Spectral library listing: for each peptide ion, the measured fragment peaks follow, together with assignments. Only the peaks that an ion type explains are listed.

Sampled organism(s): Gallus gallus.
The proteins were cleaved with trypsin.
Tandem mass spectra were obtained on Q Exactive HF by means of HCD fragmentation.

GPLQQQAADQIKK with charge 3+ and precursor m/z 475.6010
BEGIN PEAKS
(127.087, 72) [a2]
(129.102, 100) [y1-H2O]
(130.086, 30) [y1-NH3]
(147.113, 52) [y1]
(155.081, 60) [b2]
(268.166, 12) [b3]
(275.211, 22) [y2]
(315.130, 11) [internal-ADQ]
(396.225, 13) [b4]
(524.286, 10) [b5]
(631.378, 22) [y5]
(702.415, 32) [y6]
(773.454, 23) [y7]
END PEAKS
Certainty: firm, 99%

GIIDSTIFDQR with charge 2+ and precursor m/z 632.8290
BEGIN PEAKS
(120.081, 46) [F immonium]
(143.118, 100) [a2]
(158.092, 6) [y1-NH3]
(171.113, 37) [b2]
(175.119, 31) [y1]
(187.144, 10) [internal-TI-CO]
(201.123, 16) [internal-ID-CO]
(215.139, 8) [internal-TI]
(229.118, 17) [internal-ID]
(233.165, 13) [internal-IF-CO]
(261.160, 11) [internal-IF]
(284.198, 7) [b3]
(286.150, 7) [y2-NH3]
(303.178, 78) [y2]
(418.205, 8) [y3]
(565.273, 29) [y4]
(678.358, 23) [y5]
(779.404, 24) [y6]
(866.438, 46) [y7]
(963.453, 7) [y8-H2O]
(981.465, 64) [y8]
(1094.548, 23) [y9]
END PEAKS
Certainty: firm, 99%

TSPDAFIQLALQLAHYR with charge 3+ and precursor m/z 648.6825
BEGIN PEAKS
(120.081, 71) [F immonium]
(136.075, 28) [Y immonium]
(161.092, 100) [a2]
(175.119, 18) [y1]
(185.092, 26) [internal-SP]
(189.088, 41) [b2]
(213.087, 63) [internal-PD]
(242.150, 24) [internal-IQ]
(284.124, 48) [internal-PDA]
(338.181, 14) [y2]
(431.193, 23) [internal-PDAF]
(475.241, 22) [y3]
(544.279, 12) [internal-PDAFI]
(546.278, 35) [y4]
(659.363, 29) [y5]
(672.336, 35) [internal-PDAFIQ]
(787.423, 31) [y6]
(900.506, 31) [y7]
(971.535, 43) [y8]
(1084.617, 19) [y9]
(1212.676, 22) [y10]
END PEAKS
Certainty: firm, 99%

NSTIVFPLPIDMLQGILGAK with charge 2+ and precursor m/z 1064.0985
BEGIN PEAKS
(120.081, 11) [F immonium]
(147.113, 8) [y1]
(183.149, 17) [internal-PL-CO]
(187.144, 8) [internal-TI-CO]
(197.129, 8) [internal-TI-H2O]
(202.082, 40) [b2]
(211.144, 12) [internal-PL]
(213.160, 9) [internal-IV]
(215.139, 14) [internal-TI]
(245.129, 9) [internal-FP]
(275.173, 9) [y3]
(285.120, 82) [b3-H2O]
(303.130, 29) [b3]
(326.172, 9) [internal-PID]
(398.204, 79) [b4-H2O]
(416.215, 38) [b4]
(497.273, 14) [b5-H2O]
(498.261, 9) [b5-NH3]
(515.284, 22) [b5]
(558.364, 19) [y6]
(570.296, 8) [internal-PIDML]
(686.423, 14) [y7]
(698.355, 10) [internal-PIDMLQ]
(799.508, 9) [y8]
(930.548, 16) [y9]
(1045.573, 14) [y10]
(1255.708, 61) [y12]
(1368.792, 8) [y13]
(1465.848, 100) [y14]
(1612.919, 37) [y15]
(1711.990, 14) [y16]
END PEAKS
Certainty: firm, 99%